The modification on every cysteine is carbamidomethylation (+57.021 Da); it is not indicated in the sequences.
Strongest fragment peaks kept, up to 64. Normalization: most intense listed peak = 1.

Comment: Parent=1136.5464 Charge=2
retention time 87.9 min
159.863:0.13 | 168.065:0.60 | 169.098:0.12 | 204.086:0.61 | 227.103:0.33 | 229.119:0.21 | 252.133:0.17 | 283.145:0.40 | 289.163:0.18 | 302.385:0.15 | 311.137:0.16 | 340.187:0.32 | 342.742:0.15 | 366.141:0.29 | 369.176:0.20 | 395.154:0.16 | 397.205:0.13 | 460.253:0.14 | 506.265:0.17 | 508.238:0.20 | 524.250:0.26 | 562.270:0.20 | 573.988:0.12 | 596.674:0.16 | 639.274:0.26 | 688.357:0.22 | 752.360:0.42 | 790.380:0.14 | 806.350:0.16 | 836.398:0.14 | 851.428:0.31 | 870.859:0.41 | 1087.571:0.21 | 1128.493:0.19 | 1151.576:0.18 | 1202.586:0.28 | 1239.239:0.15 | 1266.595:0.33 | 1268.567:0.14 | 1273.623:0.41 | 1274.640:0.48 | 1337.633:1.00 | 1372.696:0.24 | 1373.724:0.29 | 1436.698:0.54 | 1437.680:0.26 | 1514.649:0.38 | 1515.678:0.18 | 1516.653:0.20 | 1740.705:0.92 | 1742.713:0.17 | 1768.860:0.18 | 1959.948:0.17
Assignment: FYEGPELVADSNVVLDTTM[Oxidation]R
Posterior probability: 0.90
PTMs: oxidation on M19
Matched intensity: 35%
Protein: Cartilage oligomeric matrix protein (COMP, P49747)
Location: 699-718
Neutral mass: 2271.078 Da
Fragment assignments: y4 = 524.250 | y5 = 639.274 | y6 = 752.360 | y7 = 851.428 | y10 = 1151.576 | y11 = 1266.595 | y12 = 1337.633 | y13 = 1436.698 | b2 = 311.137 | y4-CH4SO = 460.253 | y6-CH4SO = 688.357 | y10-CH4SO = 1087.571 | y13-CH4SO = 1372.696 | a2 = 283.145 | int(PEL) = 340.187 | int(GPEL) = 397.205

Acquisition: Source organism: Homo sapiens. The sample: material: wound fluid; clinical group: fingertip amputation wound; treatment: silicone finger cap. Cleaved with trypsin. The instrument in this experiment was Q Exactive HF.